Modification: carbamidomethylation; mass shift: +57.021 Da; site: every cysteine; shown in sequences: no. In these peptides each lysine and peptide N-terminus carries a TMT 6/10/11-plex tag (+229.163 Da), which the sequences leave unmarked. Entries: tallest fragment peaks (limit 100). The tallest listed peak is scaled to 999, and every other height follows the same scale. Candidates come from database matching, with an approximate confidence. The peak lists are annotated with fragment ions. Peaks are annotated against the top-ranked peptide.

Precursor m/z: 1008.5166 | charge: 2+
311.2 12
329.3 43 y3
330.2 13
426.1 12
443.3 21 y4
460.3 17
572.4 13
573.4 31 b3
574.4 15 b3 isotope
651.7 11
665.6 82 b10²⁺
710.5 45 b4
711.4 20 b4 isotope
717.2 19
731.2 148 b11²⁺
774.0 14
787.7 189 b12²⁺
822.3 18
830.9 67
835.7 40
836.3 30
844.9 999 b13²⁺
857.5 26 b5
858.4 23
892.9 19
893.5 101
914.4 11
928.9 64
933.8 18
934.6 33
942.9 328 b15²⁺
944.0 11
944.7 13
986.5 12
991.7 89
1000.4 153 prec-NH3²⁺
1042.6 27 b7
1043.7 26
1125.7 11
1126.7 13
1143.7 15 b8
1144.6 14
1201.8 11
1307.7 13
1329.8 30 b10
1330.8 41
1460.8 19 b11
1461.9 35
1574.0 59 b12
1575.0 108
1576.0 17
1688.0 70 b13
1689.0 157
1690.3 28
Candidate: MVLHFGQTGEMLNPVN
Chance of being right: 99%
Modified residues: only the fixed ones
Elemental formula: C86[13C]4H143N22[15N]O25S2
Theoretical neutral mass: 2015.0171 Da
Mass error: +0.7 ppm
Share of listed intensity explained: 67%
Cleavages seen: 10 of 15
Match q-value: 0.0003
Source protein: Phosphoglycerate dehydrogenase (PAPYR_6384, A0ABQ8UHT1)
Residues: 328-343
Species: Paratrimastix pyriformis
Residues the ladder does not order: M1-L3, G6-Q7, G9-E10, P14-V15

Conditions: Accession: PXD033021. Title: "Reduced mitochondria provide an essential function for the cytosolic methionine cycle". Material from Paratrimastix pyriformis was analysed. Recorded for this sample: material: cells; tmt channels: differential centrifugation subcellular fractions (LOPIT). The digestion used trypsin. Spectra were recorded on Orbitrap Fusion using CID fragmentation. Fragment m/z values are accurate only to about 0.5.